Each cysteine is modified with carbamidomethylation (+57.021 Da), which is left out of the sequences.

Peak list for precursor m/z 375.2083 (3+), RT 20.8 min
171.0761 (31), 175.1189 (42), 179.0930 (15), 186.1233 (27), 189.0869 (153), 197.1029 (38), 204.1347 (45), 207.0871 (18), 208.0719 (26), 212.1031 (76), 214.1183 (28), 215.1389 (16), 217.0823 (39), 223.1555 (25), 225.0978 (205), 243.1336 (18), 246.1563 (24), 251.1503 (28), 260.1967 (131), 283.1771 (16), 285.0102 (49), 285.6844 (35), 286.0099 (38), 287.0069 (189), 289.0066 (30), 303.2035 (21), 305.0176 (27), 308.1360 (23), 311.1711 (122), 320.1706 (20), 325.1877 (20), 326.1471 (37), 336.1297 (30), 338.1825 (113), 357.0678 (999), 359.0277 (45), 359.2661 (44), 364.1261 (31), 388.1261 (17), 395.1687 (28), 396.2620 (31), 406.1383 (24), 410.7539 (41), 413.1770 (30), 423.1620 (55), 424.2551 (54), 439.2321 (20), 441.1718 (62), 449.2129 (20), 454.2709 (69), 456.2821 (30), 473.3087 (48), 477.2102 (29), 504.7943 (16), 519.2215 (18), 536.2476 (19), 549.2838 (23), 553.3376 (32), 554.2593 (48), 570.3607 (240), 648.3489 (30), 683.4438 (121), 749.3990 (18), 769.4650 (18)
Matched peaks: {"189.0869": "a2", "217.0823": "b2", "260.1967": "y2", "285.6844": "y5^2", "308.1360": "int TSH-H2O", "311.1711": "int PNV", "320.1706": "int SHL-H2O", "325.1877": "int LPN", "326.1471": "int TSH", "338.1825": "int SHL", "359.2661": "y3", "410.7539": "y7^2", "413.1770": "a4", "423.1620": "b4-H2O", "424.2551": "int LPNV", "439.2321": "int TSHL", "441.1718": "b4", "454.2709": "y8^2", "456.2821": "y4-NH3", "473.3087": "y4", "504.7943": "y9^2", "536.2476": "b5-H2O", "553.3376": "y5-NH3", "554.2593": "b5", "570.3607": "y5", "683.4438": "y6"}
Sequence: DTSHLPNVLK [about even, 50%]; alternatively DTSHIPNVLK [about even, 50%]
Neutral mass: 1122.603 Da

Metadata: Material from Nicotiana benthamiana was analysed. Experimental condition: material: leaf; treatment: biotin labelling; time: 30 min; extract: streptavidin enrichment of biotinylated proteins. Proteins were subjected to digestion with trypsin. The measurements used Q Exactive as the mass spectrometer and HCD for fragmentation.